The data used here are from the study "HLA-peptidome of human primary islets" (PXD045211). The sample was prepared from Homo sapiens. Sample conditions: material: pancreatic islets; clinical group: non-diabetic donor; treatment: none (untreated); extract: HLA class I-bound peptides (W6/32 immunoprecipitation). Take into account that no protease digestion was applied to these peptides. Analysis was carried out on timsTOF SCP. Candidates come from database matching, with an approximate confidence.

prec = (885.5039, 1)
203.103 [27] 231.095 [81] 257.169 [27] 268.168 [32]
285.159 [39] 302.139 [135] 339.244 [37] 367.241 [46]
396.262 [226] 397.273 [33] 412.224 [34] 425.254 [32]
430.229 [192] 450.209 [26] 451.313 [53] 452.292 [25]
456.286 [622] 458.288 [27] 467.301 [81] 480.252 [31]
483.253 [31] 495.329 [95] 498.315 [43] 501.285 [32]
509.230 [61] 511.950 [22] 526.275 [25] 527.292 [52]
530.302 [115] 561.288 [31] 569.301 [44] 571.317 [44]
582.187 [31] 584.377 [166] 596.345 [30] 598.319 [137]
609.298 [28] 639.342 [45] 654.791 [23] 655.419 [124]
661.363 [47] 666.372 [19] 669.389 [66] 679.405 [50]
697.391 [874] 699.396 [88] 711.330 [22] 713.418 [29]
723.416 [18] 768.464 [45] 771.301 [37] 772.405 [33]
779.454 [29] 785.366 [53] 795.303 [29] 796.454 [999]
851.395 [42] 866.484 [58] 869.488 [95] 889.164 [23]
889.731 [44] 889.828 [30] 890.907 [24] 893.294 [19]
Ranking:
1. TEAKPAVVA (0.99)
Monoisotopic mass: 884.4967 Da
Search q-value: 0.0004
Protein match: Interleukin enhancer-binding factor 3 (ILF3, Q12906)
Organism: Homo sapiens
Assigned peaks:
  203.103 a2
  231.095 b2
  268.168 int PAV
  302.139 b3
  367.241 int PAVV
  396.262 int KPAV
  412.224 b4-H2O
  430.229 b4
  456.286 y5
  527.292 b5
  584.377 y6
  598.319 b6
  655.419 y7
  669.389 a7
  697.391 b7
  768.464 a8
  779.454 b8-NH3
  796.454 b8